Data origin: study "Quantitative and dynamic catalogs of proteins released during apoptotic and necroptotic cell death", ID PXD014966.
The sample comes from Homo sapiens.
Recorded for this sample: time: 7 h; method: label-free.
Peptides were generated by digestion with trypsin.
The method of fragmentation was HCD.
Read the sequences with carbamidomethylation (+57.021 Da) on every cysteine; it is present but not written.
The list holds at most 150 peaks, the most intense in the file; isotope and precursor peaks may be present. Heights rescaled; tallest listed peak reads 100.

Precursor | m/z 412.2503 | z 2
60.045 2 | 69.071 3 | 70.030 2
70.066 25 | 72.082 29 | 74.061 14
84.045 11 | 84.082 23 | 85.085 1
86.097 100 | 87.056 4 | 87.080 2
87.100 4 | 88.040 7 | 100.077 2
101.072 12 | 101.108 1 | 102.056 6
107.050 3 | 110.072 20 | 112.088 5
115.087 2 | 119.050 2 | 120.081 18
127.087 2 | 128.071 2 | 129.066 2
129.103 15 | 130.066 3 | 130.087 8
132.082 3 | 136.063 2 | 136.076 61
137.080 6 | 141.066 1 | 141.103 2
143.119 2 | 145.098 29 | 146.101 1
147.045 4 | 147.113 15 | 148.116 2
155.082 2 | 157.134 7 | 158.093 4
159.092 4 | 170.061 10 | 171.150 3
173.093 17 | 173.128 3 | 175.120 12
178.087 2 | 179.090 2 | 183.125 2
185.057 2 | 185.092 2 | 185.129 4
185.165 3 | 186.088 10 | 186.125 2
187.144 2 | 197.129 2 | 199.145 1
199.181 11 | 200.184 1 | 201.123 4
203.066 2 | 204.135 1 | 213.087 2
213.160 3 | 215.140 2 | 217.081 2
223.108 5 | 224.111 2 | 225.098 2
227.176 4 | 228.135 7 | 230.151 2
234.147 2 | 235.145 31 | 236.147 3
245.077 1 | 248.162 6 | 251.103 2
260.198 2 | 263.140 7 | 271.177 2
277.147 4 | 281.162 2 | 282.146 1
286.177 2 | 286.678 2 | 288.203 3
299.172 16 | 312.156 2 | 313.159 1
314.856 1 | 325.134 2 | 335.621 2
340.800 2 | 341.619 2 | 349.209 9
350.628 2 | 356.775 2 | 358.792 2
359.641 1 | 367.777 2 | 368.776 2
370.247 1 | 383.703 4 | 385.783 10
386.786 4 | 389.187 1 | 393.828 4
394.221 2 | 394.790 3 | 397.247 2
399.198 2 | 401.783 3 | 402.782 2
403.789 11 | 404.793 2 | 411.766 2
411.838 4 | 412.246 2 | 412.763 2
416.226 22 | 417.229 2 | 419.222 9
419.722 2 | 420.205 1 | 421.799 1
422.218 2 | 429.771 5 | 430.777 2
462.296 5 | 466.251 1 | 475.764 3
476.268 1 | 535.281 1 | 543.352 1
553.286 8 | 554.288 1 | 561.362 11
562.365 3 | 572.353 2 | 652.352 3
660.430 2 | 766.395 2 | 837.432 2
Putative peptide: YVVLTTK
Match probability: 99%
PTMs: none
Molecular formula: C39H66N8O11
Calculated monoisotopic mass: 822.4851 Da
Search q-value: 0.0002
Species: Homo sapiens
Order not fixed by the main ion series: none
Labelled peaks: y1 at 147.113, y2 at 248.162, y3 at 349.209, y4 at 462.296, y5 at 561.362, y6 at 660.430, b2 at 263.140, y1-H2O at 129.103, y1-NH3 at 130.087, y2-H2O at 230.151, y5-H2O at 543.352, a2 at 235.145, immonium V at 72.082, immonium T at 74.061, immonium K-NH3 at 84.082, immonium L/I at 86.097, immonium K at 101.108, immonium Y at 136.076, immonium K-NH3 M+1 at 85.085, immonium L/I M+1 at 87.100, immonium Y M+1 at 137.080, y1 M+1 at 148.116, a2 M+1 at 236.147, y5 M+1 at 562.365
Likely interfering peptide: TAIIANVHPGSR (3+, m/z 412.57): b2 at 173.093, y1 at 175.120, b3 at 286.177, y4 at 416.226, y5 at 553.286, y6 at 652.352, y7 at 766.395, y8 at 837.432